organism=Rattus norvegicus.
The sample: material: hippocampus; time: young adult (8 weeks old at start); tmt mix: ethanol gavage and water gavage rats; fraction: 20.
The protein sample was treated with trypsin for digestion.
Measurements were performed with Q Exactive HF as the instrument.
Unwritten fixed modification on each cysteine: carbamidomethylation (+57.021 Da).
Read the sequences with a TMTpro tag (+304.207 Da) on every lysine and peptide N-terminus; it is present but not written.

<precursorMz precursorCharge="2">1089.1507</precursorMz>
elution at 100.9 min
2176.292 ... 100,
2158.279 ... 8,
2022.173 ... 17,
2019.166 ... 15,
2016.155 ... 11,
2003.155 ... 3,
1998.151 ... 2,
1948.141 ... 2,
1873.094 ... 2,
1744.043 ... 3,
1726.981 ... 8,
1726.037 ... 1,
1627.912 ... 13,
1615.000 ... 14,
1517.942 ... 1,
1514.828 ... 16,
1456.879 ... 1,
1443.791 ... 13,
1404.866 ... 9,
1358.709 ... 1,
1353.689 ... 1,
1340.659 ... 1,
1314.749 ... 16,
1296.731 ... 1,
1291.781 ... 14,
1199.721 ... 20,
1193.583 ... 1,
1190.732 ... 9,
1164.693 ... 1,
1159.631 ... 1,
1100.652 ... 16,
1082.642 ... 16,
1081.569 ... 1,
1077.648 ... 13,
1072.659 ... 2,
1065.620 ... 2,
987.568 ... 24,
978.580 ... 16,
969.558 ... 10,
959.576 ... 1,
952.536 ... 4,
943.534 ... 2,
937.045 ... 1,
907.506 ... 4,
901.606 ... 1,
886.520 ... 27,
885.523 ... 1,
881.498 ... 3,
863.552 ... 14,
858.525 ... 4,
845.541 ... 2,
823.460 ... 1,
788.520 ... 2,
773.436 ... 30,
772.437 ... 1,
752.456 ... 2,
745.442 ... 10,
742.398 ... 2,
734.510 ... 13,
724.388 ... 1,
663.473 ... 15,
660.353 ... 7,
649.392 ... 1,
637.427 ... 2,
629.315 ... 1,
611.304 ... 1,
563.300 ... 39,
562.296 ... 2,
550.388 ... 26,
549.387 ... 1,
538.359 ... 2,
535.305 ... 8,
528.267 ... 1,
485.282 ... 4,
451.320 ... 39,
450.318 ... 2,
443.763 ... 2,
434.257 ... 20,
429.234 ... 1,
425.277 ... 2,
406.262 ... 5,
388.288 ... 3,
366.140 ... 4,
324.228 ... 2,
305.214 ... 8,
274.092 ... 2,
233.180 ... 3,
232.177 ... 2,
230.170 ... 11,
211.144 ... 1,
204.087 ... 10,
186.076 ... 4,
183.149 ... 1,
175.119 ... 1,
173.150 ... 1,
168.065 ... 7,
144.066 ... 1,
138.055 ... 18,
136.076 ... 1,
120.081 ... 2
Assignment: EEPILTLVDEAIVK
Confidence: 0.99
Monoisotopic mass: 2176.2852 Da
Mass error: +0.8 ppm
Explained intensity: 64%
Protein match: Protein kinase C epsilon type (Prkce, P09216)
Taxon: Rattus norvegicus
Observed mass: 2176.287 Da
Order taken from the database: none
Fragment matches: 563.30 [b2], 451.32 [y1], 773.44 [b4], 886.52 [b5], 550.39 [y2], 987.57 [b6], 1199.72 [b8], 434.26 [b1], 978.58 [y6], 1314.75 [b9], 1100.65 [b7], 1082.64 [b7-H2O], 1514.83 [b11], 663.47 [y3], 863.55 [y5], 1291.78 [y9], 1615.00 [y12], 1443.79 [b10], 734.51 [y4], 1077.65 [y7], 1627.91 [b12], 969.56 [b6-H2O], 745.44 [a4], 1190.73 [y8], 1404.87 [y10], 535.31 [a2], 1726.98 [b13], 305.21 [cleaved tag], 660.35 [b3], 406.26 [a1], 858.53 [a5], 1744.04 [y13], 425.28 [int PILT], 845.54 [y5-H2O], 1072.66 [a7], 637.43 [int PILTLV], 538.36 [int PILTL], 324.23 [int PIL], 959.58 [a6], 211.14 [int PI], 1296.73 [b9-H2O], 1726.04 [y13-H2O], 1517.94 [y11], 429.23 [int TLVD], 183.15 [int PI-CO]